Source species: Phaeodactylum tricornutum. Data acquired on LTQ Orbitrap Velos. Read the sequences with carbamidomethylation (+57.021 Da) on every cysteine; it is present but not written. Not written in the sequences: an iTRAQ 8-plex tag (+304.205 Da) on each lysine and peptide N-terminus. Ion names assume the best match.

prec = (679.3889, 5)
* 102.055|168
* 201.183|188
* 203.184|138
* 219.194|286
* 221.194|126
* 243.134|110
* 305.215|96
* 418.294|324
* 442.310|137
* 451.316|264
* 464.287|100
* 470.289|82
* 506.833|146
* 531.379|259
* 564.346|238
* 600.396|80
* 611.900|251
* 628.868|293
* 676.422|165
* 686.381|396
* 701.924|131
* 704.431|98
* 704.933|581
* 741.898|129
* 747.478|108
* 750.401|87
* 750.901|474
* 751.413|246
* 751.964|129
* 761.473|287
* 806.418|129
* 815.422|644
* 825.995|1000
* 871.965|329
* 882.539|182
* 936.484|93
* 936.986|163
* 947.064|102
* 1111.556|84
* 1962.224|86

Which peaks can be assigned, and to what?
m/z 451.316: y1 +K
m/z 442.310: y2^2 +K
m/z 506.833: y3^2 +E
m/z 564.346: y4^2 +D
m/z 628.868: y5^2 +E
m/z 686.381: y6^2 +D
m/z 750.901: y7^2 +E
m/z 815.422: y8^2 +E
m/z 871.965: y9^2 +I
m/z 936.484: y10^2 +E
m/z 418.294: b1 +L
m/z 531.379: b2 +I
m/z 611.900: b6^2
m/z 676.422: b7^2 +E
m/z 704.933: b8^2 +G
m/z 761.473: b9^2 +L
m/z 825.995: b10^2 +E
m/z 882.539: b11^2 +I
m/z 947.064: b12^2 +E
m/z 741.898: y7-H2O^2
m/z 806.418: y8-H2O^2
m/z 600.396: b3-H2O
m/z 243.134: int(LE)
m/z 102.055: Imm-E
m/z 305.215: whole tag
m/z 751.413: y7^2 iso1
m/z 936.986: y10^2 iso1

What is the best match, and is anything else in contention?
#1 LISATKEGLEIEEDEDEKK (confidence 99%)

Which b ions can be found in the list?
b1, b2, b6, b7, b8, b9, b10, b11 and b12.

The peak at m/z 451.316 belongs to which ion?
m/z: 451.316 | Ion: y1 | Description: the last residue (K), charge 1+

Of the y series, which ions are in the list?
y1, y2, y3, y4, y5, y6, y7, y8, y9 and y10.

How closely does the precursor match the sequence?
Theoretical m/z = 679.3875, thus error = +2.1 ppm.